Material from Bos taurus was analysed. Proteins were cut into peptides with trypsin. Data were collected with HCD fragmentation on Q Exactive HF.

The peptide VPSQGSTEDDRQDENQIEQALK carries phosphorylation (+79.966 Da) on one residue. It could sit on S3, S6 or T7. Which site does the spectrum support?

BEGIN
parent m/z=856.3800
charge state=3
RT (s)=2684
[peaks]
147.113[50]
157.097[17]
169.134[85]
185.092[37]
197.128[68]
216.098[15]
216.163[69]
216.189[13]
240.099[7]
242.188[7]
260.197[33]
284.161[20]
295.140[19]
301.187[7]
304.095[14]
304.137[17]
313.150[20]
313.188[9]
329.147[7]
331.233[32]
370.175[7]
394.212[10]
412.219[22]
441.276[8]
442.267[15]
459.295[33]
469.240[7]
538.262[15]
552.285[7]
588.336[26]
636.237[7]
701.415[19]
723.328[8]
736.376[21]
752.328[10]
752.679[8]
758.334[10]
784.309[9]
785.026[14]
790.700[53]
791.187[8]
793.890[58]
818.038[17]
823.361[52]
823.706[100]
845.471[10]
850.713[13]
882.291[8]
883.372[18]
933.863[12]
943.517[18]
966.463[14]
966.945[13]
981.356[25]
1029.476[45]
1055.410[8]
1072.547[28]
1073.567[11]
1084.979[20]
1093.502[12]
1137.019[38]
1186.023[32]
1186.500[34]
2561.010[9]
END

The modification is placed on S6, which gives VPSQGS(+79.97)TEDDRQDENQIEQALK. Evidence: b6 at 636.237 and y16++ at 966.463. Fits S6. Does not fit T7. When tested against b3 at 284.161, b4 at 412.219 and b5 at 469.240, the placement at S6 holds and the placement at S3 does not.

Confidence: 0.90
Other candidates: VPSQGST(+79.97)EDDRQDENQIEQALK (0.05)
Identified fragments for the first candidate: 169.134 a2, 197.128 b2, 793.890 y13++, 823.361 y21+++, 147.113 y1, 1029.476 y18-H3PO4++, 1137.019 y20-H3PO4++, 185.092 PS internal, 260.197 y2, 459.295 y4, 1186.023 y20++, 331.233 y3, 1072.547 y9, 588.336 y5, 981.356 b9, 412.219 b4, 736.376 y12++, 313.150 PSQ internal, 284.161 b3, 701.415 y6, 295.140 PSQ-H2O internal, 883.372 b9-H3PO4, 943.517 y8, 157.097 PS-CO internal, 216.098 SQ internal, 538.262 b6-H3PO4, 442.267 y4-NH3, 966.463 y16++, 850.713 precursor-NH3+++, 933.863 b16++, 1093.502 y19-H3PO4++, 394.212 b4-H2O, 313.188 QAL internal, 329.147 EQA internal, 242.188 y2-H2O, 469.240 b5, 636.237 b6